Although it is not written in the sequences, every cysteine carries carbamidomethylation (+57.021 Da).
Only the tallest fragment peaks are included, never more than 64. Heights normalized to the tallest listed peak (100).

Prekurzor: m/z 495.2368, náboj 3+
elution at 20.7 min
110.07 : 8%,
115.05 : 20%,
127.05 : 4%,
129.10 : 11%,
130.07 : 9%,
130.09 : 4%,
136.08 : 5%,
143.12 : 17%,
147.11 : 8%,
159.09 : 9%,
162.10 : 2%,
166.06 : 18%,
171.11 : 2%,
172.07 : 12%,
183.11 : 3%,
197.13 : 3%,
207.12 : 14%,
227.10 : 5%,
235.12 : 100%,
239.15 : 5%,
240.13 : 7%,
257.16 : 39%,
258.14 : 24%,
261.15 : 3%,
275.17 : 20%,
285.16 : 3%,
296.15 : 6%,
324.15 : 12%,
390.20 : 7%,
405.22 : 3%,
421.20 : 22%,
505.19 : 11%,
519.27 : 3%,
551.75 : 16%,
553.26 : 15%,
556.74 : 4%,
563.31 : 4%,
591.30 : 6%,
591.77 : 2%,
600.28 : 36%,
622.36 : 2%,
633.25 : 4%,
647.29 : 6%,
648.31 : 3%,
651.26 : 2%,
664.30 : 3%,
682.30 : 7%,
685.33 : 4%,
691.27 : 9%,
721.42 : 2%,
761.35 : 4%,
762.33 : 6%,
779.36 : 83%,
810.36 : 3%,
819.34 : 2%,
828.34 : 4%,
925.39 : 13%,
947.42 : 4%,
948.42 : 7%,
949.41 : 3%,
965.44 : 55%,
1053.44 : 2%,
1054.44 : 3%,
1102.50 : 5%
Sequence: GGGLPHWPEYDQK (prob. 99%)
Molecular formula: C68H94N18O20 | Calculated monoisotopic mass: 1482.6892 Da | Precursor mass error: -0.4 ppm | Share of listed intensity explained: 83% | Cleavages seen: 10 of 12 | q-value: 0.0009 | Source protein: Carboxylesterase 1D (Ces1d, Q8VCT4) | Taxon: Mus musculus | Measured neutral mass: 1482.689 Da | Termini: one end was not made by the enzyme
Marked peaks:
  110.07 imm(H)
  115.05 b2
  129.10 y1-H2O
  130.09 y1-NH3
  136.08 imm(Y)
  143.12 GL-CO internal
  147.11 y1
  159.09 imm(W)
  171.11 GL internal
  172.07 b3
  207.12 PH-CO internal
  227.10 PE internal
  235.12 PH internal
  257.16 y2-H2O
  258.14 y2-NH3
  275.17 y2
  285.16 b4
  296.15 HW-CO internal
  324.15 HW internal
  405.22 GLPH internal
  421.20 PHW internal
  505.19 PEYD internal
  519.27 b6
  551.75 y8++
  553.26 y4
  591.77 y9-NH3++
  600.28 y9++
  633.25 PEYDQ internal
  647.29 PHWPE internal
  648.31 y10-NH3++
  664.30 y5-H2O
  682.30 y5
  685.33 y11++
  761.35 y6-H2O
  762.33 y6-NH3
  779.36 y6
  810.36 PHWPEY internal
  947.42 y7-H2O
  965.44 y7
  1102.50 y8

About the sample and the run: This one is from Mus musculus. The sample: material: liver tissue; health: tumour-adjacent tissue. Protease: trypsin. Recorded with HCD fragmentation (instrument: Orbitrap Fusion).